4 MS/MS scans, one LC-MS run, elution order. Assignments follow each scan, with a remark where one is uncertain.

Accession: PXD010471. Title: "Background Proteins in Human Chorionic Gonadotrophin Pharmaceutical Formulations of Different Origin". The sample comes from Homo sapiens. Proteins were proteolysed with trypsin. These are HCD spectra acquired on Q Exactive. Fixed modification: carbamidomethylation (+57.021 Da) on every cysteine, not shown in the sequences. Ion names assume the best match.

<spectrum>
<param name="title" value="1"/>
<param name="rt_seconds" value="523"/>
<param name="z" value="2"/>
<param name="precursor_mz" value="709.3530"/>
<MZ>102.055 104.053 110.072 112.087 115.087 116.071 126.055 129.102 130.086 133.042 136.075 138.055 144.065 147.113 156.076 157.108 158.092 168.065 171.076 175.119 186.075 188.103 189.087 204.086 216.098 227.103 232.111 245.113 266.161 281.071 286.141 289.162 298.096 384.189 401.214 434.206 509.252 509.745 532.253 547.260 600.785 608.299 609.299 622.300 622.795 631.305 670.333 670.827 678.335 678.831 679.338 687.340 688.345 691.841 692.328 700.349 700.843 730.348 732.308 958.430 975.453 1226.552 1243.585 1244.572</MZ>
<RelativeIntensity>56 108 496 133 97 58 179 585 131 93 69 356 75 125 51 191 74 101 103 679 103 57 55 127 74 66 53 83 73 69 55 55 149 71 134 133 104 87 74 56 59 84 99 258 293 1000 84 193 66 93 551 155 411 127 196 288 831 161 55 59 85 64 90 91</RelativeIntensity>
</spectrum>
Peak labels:
175.12  y1
401.21  y3
688.35  y5
631.31  y10^2
730.35  b6
509.25  b8^2
1243.59  b10
622.30  b10^2
157.11  y1-18
158.09  y1-17
384.19  y3-17
670.33  y5-18
1244.57  y10-17
622.80  y10-17^2
1226.55  b10-17
700.35  prec-18^2
700.84  prec-17^2
227.10  internal PE
102.06  Imm-E
104.05  Imm-M
112.09  Imm-R-17
Top hit: RNQTTEMRPER
Conf.: fairly high, 90%
Runners-up: none close

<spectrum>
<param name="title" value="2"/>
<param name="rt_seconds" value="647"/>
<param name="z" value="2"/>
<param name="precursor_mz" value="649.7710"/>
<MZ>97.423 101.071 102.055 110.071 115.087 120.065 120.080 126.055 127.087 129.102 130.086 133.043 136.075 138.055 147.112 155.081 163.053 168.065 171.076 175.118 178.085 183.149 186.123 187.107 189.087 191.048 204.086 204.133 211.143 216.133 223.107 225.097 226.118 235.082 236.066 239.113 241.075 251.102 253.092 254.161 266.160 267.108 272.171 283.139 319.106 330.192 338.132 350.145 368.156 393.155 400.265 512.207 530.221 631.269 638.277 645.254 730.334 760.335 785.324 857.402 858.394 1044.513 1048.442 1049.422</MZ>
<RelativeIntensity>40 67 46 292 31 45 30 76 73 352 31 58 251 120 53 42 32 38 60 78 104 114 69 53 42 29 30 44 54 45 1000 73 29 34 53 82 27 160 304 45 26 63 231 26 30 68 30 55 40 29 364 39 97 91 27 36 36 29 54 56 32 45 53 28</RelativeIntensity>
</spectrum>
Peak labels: nothing assigned
Top hit: none found

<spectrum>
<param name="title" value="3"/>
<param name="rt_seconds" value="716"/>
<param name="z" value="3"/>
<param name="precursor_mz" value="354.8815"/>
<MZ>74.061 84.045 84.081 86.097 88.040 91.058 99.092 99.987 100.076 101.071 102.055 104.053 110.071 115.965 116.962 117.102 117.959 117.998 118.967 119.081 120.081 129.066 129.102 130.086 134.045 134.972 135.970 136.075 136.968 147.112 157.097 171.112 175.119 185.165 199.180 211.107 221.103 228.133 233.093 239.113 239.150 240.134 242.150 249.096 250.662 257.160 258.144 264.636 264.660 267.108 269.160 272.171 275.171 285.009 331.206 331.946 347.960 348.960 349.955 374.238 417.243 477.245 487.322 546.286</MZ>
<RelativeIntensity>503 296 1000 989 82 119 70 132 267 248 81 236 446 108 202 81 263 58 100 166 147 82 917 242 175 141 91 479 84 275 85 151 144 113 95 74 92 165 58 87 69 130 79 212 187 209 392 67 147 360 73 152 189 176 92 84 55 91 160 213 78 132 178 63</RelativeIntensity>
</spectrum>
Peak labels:
147.11  y1
74.06  y1^2
275.17  y2
374.24  y3
487.32  y4
129.10  y1-18
130.09  y1-17
257.16  y2-18
258.14  y2-17
84.05  Imm-Q-17
84.08  Imm-K-17
86.10  Imm-L/I
101.07  Imm-Q
104.05  Imm-M
Top hit: SKKTMLVQK
Conf.: fairly high, 95%
Runners-up: none close

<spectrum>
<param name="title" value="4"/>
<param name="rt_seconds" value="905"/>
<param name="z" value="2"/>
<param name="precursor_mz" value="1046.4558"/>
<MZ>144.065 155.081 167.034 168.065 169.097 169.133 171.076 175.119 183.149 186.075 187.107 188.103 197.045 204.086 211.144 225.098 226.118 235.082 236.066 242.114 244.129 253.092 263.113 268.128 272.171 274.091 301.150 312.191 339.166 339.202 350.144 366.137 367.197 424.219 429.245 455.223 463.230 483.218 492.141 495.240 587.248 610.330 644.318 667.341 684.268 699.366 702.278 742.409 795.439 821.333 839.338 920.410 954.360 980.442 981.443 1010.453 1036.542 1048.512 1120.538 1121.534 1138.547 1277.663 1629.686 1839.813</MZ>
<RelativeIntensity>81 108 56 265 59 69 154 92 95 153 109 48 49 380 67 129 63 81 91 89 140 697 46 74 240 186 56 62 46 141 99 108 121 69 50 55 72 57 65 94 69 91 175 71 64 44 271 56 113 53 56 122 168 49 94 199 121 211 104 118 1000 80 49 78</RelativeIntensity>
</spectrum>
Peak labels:
495.24  y5
1138.55  y10
1629.69  y14
1839.81  y16
920.41  y16^2
253.09  b2
350.14  b3
463.23  b4
839.34  b7
954.36  b8
1120.54  y10-18
235.08  b2-18
225.10  a2
312.19  internal PLT
492.14  internal TCDD
587.25  internal PLTCD
644.32  internal PRFQD
702.28  internal PLTCDD
1121.53  y10-18 iso1
Top hit: DHPLTCDDPRFQDSSSSK
Conf.: fairly high, 90%
Runners-up: none close